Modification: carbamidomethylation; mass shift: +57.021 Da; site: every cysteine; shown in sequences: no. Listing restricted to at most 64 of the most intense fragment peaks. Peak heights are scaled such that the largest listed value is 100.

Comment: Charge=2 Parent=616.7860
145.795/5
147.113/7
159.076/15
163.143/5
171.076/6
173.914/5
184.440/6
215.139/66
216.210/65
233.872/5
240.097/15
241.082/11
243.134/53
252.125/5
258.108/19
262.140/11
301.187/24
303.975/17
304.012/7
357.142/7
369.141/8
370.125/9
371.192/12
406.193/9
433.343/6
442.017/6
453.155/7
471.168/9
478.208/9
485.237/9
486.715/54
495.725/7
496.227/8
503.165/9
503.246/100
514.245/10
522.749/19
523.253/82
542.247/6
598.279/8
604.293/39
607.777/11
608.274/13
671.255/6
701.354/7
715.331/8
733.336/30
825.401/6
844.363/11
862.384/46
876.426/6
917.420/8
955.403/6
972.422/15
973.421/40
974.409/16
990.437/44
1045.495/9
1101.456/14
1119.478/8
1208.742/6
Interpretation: LEQEETPGSDK
Estimated confidence: 0.99
Monoisotopic mass: 1231.5568 Da; Mass error: +0.5 ppm; Backbone bonds with an ion: 9 of 10; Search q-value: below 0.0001; From protein: Golgin A4 (GOLGA4, A0A3Q1N365); Protein positions: 2141-2151; Organism: Bos taurus; Residues whose order the peaks leave open: G8-S9
Ions assigned: y1 at 147.113 | y2 at 262.140 | y4 at 406.193 | y5 at 503.246 | y5^2 at 252.125 | y6 at 604.293 | y7 at 733.336 | y8 at 862.384 | y9 at 990.437 | y9^2 at 495.725 | y10 at 1119.478 | b2 at 243.134 | b3 at 371.192 | y5-H2O at 485.237 | y7-H2O at 715.331 | y8-H2O at 844.363 | y9-H2O at 972.422 | y9-H2O^2 at 486.715 | a2 at 215.139 | parent-H2O^2 at 607.777 | parent-NH3^2 at 608.274 | internal EQ-H2O at 240.097 | internal EQ at 258.108 | internal PGSD at 357.142 | y9^2 iso1 at 496.227

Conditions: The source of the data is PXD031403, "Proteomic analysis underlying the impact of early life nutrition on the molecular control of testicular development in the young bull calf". The specimen is from Bos taurus. Conditions of this sample: material: testes parenchyma. Digestion was done with trypsin. Which instrument and fragmentation? Q Exactive and HCD.